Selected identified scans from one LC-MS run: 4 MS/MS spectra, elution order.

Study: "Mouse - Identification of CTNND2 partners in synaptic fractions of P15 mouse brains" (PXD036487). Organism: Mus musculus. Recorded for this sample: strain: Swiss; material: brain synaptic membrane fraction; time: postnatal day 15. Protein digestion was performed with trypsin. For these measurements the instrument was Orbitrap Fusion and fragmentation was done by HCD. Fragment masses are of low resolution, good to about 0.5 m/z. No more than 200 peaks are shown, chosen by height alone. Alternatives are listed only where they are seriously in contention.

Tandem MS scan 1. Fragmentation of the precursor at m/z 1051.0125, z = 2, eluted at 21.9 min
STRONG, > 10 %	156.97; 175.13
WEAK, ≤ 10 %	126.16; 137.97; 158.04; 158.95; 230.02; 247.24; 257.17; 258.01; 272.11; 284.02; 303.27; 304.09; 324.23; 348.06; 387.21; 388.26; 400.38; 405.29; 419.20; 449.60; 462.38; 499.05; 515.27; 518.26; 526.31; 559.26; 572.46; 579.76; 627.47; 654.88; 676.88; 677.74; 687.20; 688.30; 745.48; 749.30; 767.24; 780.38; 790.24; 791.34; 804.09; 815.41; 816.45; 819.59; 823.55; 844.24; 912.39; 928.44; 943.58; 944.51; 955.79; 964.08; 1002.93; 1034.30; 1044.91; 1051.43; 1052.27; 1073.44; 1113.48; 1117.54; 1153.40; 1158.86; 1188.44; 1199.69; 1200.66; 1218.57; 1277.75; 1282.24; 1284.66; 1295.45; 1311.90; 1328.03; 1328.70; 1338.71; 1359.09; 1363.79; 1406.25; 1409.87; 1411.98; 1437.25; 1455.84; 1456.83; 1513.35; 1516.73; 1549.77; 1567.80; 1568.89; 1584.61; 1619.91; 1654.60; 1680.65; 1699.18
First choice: M(ox)VSALQQQQQQQQQQQR (good, 90%)
Explained intensity: 41%
Peaks accounted for: y1 = 175.13; y2 = 303.27; y4 = 559.26; y6 = 815.41; y7 = 943.58; y9 = 1199.69; y11 = 1455.84; b2 = 247.24; b4 = 405.29; b5 = 518.26; y1-H2O = 156.97; b4-H2O = 387.21; y6 iso1 = 816.45; y7 iso1 = 944.51; y9 iso1 = 1200.66; y11 iso1 = 1456.83

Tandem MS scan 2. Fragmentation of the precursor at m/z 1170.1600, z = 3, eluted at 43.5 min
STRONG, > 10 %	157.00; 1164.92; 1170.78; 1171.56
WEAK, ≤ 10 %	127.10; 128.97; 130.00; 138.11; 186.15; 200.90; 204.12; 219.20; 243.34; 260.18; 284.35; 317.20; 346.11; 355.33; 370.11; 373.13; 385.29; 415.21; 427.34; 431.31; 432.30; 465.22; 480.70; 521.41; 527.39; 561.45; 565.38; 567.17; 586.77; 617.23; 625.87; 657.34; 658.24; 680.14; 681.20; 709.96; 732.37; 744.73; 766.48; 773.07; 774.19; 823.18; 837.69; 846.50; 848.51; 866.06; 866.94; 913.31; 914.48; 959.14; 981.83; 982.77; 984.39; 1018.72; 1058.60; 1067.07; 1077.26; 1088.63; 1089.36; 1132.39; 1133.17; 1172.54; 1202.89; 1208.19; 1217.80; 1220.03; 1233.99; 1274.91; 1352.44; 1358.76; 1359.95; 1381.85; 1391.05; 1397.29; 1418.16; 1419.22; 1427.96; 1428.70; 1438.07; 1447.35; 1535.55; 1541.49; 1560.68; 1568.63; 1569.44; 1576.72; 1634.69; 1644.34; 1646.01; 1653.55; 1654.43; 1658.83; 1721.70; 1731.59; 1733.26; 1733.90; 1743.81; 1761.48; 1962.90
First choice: DMKGGQDDDDAETGLTEGEGEGEEEKEPENLGK (good, 90%)
Explained intensity: 15%
Peaks accounted for: y2 = 204.12; y3 = 317.20; y4 = 431.31; y6 = 657.34; y8 = 914.48; y10^2+ = 586.77; y12 = 1358.76; y12^2+ = 680.14; y14^2+ = 773.07; y16^2+ = 866.06; y31^3+ = 1088.63; b6 = 617.23; b7 = 732.37; b10 = 1077.26; b31^2+ = 1653.55; y1-H2O = 128.97; y2-H2O = 186.15; b21-H2O^2+ = 1067.07; b31-H2O^2+ = 1644.34; a2 = 219.20; y6 iso1 = 658.24; y12 iso1 = 1359.95

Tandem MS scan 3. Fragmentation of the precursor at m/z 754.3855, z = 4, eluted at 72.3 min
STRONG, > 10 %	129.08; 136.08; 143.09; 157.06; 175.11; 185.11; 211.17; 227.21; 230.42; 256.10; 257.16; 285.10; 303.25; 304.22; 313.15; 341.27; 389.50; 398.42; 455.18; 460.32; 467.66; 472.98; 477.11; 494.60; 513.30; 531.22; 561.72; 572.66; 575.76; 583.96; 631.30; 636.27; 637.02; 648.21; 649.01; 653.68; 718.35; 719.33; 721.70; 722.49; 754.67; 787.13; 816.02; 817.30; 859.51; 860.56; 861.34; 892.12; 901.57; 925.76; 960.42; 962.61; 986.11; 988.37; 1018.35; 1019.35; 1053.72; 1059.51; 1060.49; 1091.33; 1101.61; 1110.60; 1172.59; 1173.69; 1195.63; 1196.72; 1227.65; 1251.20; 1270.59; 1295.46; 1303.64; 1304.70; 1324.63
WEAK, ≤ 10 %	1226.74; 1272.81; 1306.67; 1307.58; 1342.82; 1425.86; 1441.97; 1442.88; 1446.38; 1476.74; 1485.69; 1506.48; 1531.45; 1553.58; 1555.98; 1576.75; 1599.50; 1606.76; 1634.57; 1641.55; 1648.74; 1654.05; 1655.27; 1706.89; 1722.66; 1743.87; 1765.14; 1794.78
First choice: EGSLKGHSLAGEEFMGLGLGNLVSGGVDKR (firm, 99%)
Explained intensity: 38%
Peaks accounted for: y1 = 175.11; y2 = 303.25; y6 = 631.30; y7 = 718.35; y8 = 817.30; y11 = 1101.61; y13^2+ = 636.27; y15 = 1441.97; y15^2+ = 721.70; y16^2+ = 787.13; y20^2+ = 1018.35; y21^2+ = 1053.72; b9^2+ = 455.18; b12^2+ = 583.96; b13 = 1295.46; b13^2+ = 648.21; b14 = 1442.88; b16^2+ = 816.02; b17 = 1743.87; b20^2+ = 986.11; y1-H2O = 157.06; y2-H2O = 285.10; b3-H2O = 256.10; b18-H2O^2+ = 892.12; y29^3+ or b10-H2O = 962.61; y7 iso1 = 719.33

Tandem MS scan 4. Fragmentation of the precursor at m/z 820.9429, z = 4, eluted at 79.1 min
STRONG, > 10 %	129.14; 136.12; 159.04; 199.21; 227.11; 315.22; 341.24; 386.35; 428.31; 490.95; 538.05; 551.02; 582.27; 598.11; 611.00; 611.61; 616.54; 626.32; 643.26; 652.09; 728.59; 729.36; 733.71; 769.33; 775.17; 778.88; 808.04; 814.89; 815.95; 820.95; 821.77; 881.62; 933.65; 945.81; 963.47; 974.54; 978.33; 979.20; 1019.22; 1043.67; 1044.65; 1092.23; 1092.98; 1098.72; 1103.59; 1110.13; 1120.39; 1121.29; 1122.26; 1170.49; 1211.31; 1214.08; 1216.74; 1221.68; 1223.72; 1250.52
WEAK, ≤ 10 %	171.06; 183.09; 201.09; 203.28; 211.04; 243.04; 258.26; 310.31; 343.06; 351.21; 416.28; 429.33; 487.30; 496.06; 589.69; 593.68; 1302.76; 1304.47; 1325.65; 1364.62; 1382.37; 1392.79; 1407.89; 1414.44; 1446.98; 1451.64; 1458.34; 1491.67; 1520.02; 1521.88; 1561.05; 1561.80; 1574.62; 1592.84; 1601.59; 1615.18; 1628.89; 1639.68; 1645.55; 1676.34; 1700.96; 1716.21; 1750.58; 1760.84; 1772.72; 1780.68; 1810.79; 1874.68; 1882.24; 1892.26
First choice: WAQSGLIVSVGPPVESINPETVSGLSTGDKKK (good, 90%)
Explained intensity: 32%
Peaks accounted for: y9 = 933.65; y12^2+ = 611.00; y14 = 1446.98; y15 = 1561.05; y17 = 1760.84; y18^2+ = 945.81; y20^2+ = 1043.67; y21^2+ = 1092.23; y21^3+ = 728.59; y22^2+ = 1120.39; y23^2+ = 1170.49; y24^2+ = 1214.08; b6 = 643.26; b11 = 1098.72; b28^2+ = 1382.37; y1-H2O = 129.14; b6-NH3 = 626.32; b2 or y2-NH3 = 258.26; b3 or y3-NH3 = 386.35; imm. W = 159.04